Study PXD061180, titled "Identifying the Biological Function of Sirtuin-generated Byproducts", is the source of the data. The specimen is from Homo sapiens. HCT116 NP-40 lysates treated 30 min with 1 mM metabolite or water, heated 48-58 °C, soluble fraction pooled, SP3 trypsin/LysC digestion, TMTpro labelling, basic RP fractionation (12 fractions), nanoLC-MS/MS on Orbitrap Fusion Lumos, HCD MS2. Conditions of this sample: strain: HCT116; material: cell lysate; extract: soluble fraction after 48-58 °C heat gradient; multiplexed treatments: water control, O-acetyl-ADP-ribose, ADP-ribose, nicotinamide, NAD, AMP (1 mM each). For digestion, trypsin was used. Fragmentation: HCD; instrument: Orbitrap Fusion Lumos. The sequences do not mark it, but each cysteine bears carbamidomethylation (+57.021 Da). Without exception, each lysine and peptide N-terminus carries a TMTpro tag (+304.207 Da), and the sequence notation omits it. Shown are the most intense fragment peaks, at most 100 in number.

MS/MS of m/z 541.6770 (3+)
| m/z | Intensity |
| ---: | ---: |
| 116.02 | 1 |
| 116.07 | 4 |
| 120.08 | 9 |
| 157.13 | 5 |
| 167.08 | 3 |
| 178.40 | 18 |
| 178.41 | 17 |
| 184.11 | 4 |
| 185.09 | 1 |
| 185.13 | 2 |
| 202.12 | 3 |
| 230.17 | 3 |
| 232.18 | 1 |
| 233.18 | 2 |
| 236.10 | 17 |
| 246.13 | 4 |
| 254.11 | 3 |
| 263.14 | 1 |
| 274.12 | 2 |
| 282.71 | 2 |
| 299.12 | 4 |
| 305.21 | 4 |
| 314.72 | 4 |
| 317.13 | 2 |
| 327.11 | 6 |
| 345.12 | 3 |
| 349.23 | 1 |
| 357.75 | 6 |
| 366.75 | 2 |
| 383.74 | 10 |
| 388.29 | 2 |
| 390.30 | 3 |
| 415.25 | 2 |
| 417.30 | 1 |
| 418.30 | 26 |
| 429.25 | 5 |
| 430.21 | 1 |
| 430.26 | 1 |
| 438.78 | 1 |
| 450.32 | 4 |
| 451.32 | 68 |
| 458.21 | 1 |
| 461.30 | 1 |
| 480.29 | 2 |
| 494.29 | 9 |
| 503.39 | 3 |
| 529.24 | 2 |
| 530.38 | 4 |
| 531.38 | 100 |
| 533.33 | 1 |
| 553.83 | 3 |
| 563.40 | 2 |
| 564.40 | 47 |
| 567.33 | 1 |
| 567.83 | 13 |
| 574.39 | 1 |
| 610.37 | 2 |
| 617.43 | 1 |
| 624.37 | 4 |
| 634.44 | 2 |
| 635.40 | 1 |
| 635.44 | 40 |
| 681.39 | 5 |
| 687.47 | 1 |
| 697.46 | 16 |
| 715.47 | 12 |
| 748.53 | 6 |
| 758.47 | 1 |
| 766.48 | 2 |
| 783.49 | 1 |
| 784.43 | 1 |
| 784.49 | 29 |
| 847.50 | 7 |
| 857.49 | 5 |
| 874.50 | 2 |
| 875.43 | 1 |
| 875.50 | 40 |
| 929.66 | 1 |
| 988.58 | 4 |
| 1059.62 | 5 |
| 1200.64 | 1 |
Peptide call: IIPSCIAIK
Probability correct: 99%
Calculated mass: 1622.0086 Da
Precursor error: +0.3 ppm
Intensity explained: 65%
Cleavages seen: 7 of 8
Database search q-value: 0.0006
Protein's organism: Homo sapiens
Observed mass: 1622.009 Da
Cleavage: one end was not made by the enzyme
Fragment matches: internal IA-CO 157.13, internal PS-H2O 167.08, internal PS 185.09, internal IA 185.13, internal CI-CO 246.13, internal CI 274.12, y2^2+ 282.71, intact tag 305.21, internal PSC-H2O 327.11, internal PSC 345.12, a1 390.30, b1 418.30, y1 451.32, internal IPSC 458.21, a2 503.39, internal PSCIA 529.24, b2 531.38, y2 564.40, y3-H2O 617.43, y3 635.44, a4 687.47, b4-H2O 697.46, b4 715.47, y4 748.53, a5 847.50, b5-H2O 857.49, b5 875.50, b6 988.58, b7 1059.62